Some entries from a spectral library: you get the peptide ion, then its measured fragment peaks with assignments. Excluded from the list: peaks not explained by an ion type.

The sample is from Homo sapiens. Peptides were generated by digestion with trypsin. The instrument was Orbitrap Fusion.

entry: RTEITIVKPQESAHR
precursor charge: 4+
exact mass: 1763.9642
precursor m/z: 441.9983
| m/z | intensidade % | atribuição |
| ----- | ----- | ----- |
| 824.407 | 100 | y7 |
| 387.201 | 79 | b3 |
| 412.707 | 38 | y7(2+) |
| 500.286 | 35 | b4 |
| 476.755 | 25 | y8(2+) |
| 583.327 | 23 | b5-18 |
| 601.335 | 22 | b5 |
| 187.145 | 18 | IT-28 internal |
| 359.206 | 13 | a3 |
| 175.120 | 12 | y1 |
| 599.295 | 12 | y5 |
| 470.251 | 12 | y4 |
| 228.172 | 12 | VK internal |
| 215.140 | 11 | IT internal |
| 526.290 | 11 | y9(2+) |
| 472.291 | 10 | a4 |
| 727.354 | 10 | y6 |
| 952.502 | 9 | y8 |
| 633.358 | 8 | y11(2+) |
| 807.385 | 7 | y7-17 |
| 226.120 | 7 | PQ internal |
| 582.832 | 6 | y10(2+) |
| 573.339 | 6 | a5 |
| 383.217 | 5 | y3 |
| 185.166 | 5 | IV-28 internal |
| 258.157 | 5 | b2 |
| 468.247 | 5 | y8-17(2+) |
| 312.180 | 4 | y2 |
| 710.329 | 4 | y6-17 |
| 301.171 | 4 | b5(2+) |
| 714.420 | 4 | b6 |
| 1051.573 | 4 | y9 |
| 806.398 | 4 | y7-18 |
| 355.167 | 4 | PQE internal |
| 197.130 | 3 | IT-18 internal |
| 686.425 | 3 | a6 |
| 110.072 | 3 | H immonium |
| 813.491 | 3 | b7 |
| 467.749 | 3 | y8-18(2+) |
| 292.165 | 2 | b5-18(2+) |
| 370.175 | 2 | b3-17 |
| 213.161 | 2 | IV internal |
Reliability: confident, 99%

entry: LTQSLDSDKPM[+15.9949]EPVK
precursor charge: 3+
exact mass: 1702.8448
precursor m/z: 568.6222
| m/z | intensidade % | atribuição |
| ----- | ----- | ----- |
| 129.102 | 100 | y1-18 |
| 737.359 | 73 | y13-17(2+) M+1 |
| 187.144 | 68 | a2 |
| 736.859 | 67 | y13-17(2+) |
| 215.139 | 54 | b2 |
| 795.888 | 49 | y14(2+) |
| 716.365 | 49 | y6 |
| 147.113 | 46 | y1 |
| 681.347 | 45 | y12(2+) |
| 197.129 | 34 | b2-18 |
| 343.238 | 31 | y3 |
| 745.365 | 31 | b7 |
| 581.285 | 28 | y10(2+) |
| 130.087 | 21 | y1-17 |
| 672.300 | 20 | b12-18(2+) |
Reliability: confident, 99%

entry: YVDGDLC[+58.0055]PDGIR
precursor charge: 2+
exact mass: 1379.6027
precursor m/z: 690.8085
| m/z | intensidade % | atribuição |
| ----- | ----- | ----- |
| 235.145 | 100 | a2 |
| 1118.486 | 90 | y10 |
| 136.076 | 68 | Y immonium |
| 831.409 | 36 | y7 |
| 345.227 | 33 | y3 |
| 1003.456 | 32 | y9 |
| 718.323 | 29 | y6 |
| 557.309 | 28 | y5 |
| 263.141 | 19 | b2 |
| 288.084 | 9 | DGD internal |
| 175.120 | 7 | y1 |
Reliability: confident, 99%